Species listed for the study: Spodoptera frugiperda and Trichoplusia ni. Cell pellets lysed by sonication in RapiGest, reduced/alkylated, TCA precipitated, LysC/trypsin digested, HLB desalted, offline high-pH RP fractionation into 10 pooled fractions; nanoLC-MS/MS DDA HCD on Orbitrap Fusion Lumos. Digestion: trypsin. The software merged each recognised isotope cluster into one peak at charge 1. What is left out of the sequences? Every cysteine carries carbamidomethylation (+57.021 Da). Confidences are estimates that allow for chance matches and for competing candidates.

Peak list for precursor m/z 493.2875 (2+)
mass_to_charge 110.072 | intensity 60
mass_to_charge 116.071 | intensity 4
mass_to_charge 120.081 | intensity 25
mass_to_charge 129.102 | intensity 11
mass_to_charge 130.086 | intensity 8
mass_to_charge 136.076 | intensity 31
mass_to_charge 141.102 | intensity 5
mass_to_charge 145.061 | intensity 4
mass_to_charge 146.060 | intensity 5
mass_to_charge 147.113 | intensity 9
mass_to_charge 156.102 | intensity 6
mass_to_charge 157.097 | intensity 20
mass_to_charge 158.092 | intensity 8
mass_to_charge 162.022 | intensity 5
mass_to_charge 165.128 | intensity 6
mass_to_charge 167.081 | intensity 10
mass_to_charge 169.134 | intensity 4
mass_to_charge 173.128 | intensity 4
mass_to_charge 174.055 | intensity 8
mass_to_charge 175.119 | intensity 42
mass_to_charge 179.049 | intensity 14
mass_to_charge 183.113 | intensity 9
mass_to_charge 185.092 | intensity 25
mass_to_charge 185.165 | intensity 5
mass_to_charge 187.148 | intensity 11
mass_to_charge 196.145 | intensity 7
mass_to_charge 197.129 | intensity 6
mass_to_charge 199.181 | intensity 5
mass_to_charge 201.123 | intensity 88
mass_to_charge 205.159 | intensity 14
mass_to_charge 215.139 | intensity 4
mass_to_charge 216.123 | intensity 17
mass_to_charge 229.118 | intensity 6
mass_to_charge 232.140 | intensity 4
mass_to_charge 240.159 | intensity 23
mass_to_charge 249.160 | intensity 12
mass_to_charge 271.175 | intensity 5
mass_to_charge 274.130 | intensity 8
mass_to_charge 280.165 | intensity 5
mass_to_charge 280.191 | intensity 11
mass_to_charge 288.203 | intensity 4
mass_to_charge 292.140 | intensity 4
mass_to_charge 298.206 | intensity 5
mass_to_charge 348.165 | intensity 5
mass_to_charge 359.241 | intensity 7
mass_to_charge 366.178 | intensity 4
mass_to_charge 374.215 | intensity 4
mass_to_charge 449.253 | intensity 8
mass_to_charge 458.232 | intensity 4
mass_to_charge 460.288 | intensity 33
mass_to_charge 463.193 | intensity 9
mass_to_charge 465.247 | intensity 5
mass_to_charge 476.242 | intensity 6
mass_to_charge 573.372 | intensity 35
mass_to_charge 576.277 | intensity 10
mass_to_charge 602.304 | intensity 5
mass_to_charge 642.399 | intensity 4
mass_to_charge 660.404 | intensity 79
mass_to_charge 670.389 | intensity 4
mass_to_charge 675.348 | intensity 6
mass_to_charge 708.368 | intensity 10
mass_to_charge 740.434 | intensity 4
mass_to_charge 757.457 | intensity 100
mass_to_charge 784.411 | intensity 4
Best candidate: DIPSITALR
How sure: very strong
Chemical formula: C43H76N12O14; Calculated monoisotopic mass: 984.5604 Da; Precursor error: +0.1 ppm; Intensity explained: 52%; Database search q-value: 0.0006; Neutral mass: 984.560 Da; Order taken from the database: D1-I2
Peaks accounted for: 157.097 [int. PS-CO]; 158.092 [y1-NH3]; 167.081 [int. PS-H2O]; 175.119 [y1]; 185.092 [int. PS]; 197.129 [int. IT-H2O]; 201.123 [a2]; 215.139 [int. IT]; 229.118 [b2]; 271.175 [y2-NH3]; 288.203 [y2]; 359.241 [y3]; 460.288 [y4]; 573.372 [y5]; 642.399 [y6-H2O]; 660.404 [y6]; 740.434 [y7-NH3]; 757.457 [y7]